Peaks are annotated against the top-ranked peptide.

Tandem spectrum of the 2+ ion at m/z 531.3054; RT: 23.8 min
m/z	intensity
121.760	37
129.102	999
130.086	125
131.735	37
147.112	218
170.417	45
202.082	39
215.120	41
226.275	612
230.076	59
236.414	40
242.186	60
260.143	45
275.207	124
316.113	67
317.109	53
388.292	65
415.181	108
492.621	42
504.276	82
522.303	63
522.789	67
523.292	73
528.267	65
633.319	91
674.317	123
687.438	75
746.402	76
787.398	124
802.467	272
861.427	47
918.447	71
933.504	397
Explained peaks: y1 +K 147.112, y2 +K 275.207, y3 +L 388.292, y6 +AEV 687.438, y7 +D 802.467, y8 +M 933.504, b2 +KM 260.143, b6 674.317, b7 +L 787.398, y1-H2O 129.102, y1-NH3 130.086, p-H2O++ 522.303, p-NH3++ 522.789, int DAE 316.113, int DAEV 415.181, p-NH3++ M+1 523.292
Top hit: KMDAEVLKK (firm, 99%)
Modifications: none
Chemical formula: C46H84N12O14S
Intensity explained: 66%
Bonds covered: 6 of 8
Precursor neutral mass: 1060.596 Da

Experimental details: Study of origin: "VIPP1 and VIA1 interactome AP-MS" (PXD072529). The study's record names Synechocystis sp. PCC 6803 and Chlamydomonas reinhardtii. Recorded for this sample: extract: co-immunoprecipitation eluate, in-gel trypsin digest. Digestion: trypsin. For these spectra the fragmentation method was HCD.